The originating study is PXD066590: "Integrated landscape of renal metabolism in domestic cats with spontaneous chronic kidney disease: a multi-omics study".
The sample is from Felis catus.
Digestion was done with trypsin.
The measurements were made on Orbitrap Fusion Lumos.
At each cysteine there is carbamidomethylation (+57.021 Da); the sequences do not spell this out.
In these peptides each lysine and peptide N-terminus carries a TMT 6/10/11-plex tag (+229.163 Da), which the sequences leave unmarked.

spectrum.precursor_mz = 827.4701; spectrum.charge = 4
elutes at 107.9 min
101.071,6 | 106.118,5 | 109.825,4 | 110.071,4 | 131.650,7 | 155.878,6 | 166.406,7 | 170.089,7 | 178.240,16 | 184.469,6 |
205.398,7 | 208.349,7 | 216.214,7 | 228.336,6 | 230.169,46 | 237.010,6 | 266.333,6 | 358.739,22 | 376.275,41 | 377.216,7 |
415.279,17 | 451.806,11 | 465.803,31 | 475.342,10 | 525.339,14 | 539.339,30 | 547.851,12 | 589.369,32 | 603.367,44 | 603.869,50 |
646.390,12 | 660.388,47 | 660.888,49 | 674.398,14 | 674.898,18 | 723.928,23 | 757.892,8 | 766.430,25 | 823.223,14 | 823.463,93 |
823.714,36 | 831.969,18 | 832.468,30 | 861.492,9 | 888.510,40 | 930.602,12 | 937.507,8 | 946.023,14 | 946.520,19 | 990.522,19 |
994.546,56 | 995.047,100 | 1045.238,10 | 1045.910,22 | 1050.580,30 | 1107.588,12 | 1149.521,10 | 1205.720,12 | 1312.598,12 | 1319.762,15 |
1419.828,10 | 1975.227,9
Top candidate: KELTFQNPDLSEVKEEEQVK
ID confidence: almost certain
Mods: only the fixed ones
Theoretical neutral mass: 3305.8530 Da
Precursor error: -0.5 ppm
Intensity explained: 72%
Bond coverage: 15 of 19
Taxon: Felis catus
Observed mass: 3305.851 Da
Residues the ladder does not order: K1-E2, S11-E12, E16-Q18
Interpreted peaks:
y1 376.275
y2 475.342
y5 861.492
y6 990.522
y7 2+ 674.398
y8 2+ 723.928
y10 2+ 831.969
y11 2+ 888.510
y12 2+ 946.023
y13 2+ 994.546
b2 2+ 358.739
b3 2+ 415.279
b4 930.602
b4 2+ 465.803
b5 2+ 539.339
b6 1205.720
b6 2+ 603.367
b7 1319.762
b7 2+ 660.388
b9 2+ 766.430
y10-NH3 2+ 823.463
y12-NH3 2+ 937.507
Imm-Q 101.071
intact tag 230.169
b6 2+ iso1 603.869
b7 2+ iso1 660.888
y7 2+ iso1 674.898
y10 2+ iso1 832.468
y12 2+ iso1 946.520
y13 2+ iso1 995.047